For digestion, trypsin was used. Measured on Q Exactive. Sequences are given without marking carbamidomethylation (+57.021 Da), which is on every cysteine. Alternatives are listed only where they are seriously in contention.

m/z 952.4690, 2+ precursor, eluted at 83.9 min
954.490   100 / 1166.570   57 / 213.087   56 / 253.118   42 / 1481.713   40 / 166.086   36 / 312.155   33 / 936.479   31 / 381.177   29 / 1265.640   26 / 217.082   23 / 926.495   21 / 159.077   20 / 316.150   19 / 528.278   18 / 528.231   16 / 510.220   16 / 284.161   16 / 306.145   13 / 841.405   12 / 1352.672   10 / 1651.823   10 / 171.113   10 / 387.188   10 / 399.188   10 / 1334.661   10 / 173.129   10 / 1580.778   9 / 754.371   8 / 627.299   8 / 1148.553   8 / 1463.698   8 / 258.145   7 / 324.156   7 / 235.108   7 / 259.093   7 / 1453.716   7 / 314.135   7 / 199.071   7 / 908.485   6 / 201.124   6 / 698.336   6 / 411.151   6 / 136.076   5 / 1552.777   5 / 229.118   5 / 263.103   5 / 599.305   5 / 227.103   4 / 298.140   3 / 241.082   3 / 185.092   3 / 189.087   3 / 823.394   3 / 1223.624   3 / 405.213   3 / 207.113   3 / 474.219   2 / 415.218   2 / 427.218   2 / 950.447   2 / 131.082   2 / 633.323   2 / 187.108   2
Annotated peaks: 166.086 y1; 253.118 y2; 324.156 y3; 950.447 y9; 259.093 b2; 528.278 b4; 754.371 b6; 841.405 b7; 954.490 b8; 1166.570 b10; 1265.640 b11; 633.323 b11(2+); 1352.672 b12; 1481.713 b13; 1580.778 b14; 1651.823 b15; 235.108 y2-H2O; 306.145 y3-H2O; 405.213 y4-H2O; 241.082 b2-H2O; 823.394 b7-H2O; 936.479 b8-H2O; 1148.553 b10-H2O; 1334.661 b12-H2O; 1463.698 b13-H2O; 926.495 a8; 1453.716 a13; 1552.777 a14; 131.082 internal AS-CO; 159.077 internal AS; 171.113 internal VA; 173.129 internal SL-CO; 185.092 internal PD-CO; 187.108 internal VS; 189.087 internal ES-CO; 199.071 internal ES-H2O; 201.124 internal SL; 213.087 internal PD; 217.082 internal ES; 227.103 internal PE; 229.118 internal EV; 258.145 internal VAS; 298.140 internal VSE-H2O; 312.155 internal PDV; 314.135 internal PES; 316.150 internal VSE; 387.188 internal SEVA; 399.188 internal PDVS; 415.218 internal VSEV; 427.218 internal PESL; 528.231 internal PDVSE; 627.299 internal PDVSEV
Best match: EELRPESLPDVSEVASF (near certain, 99%)
Mods: none; Formula: C83H130N20O31; Monoisotopic mass: 1902.9211 Da; Intensity explained: 88%; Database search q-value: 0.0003; Termini: one end was not made by the enzyme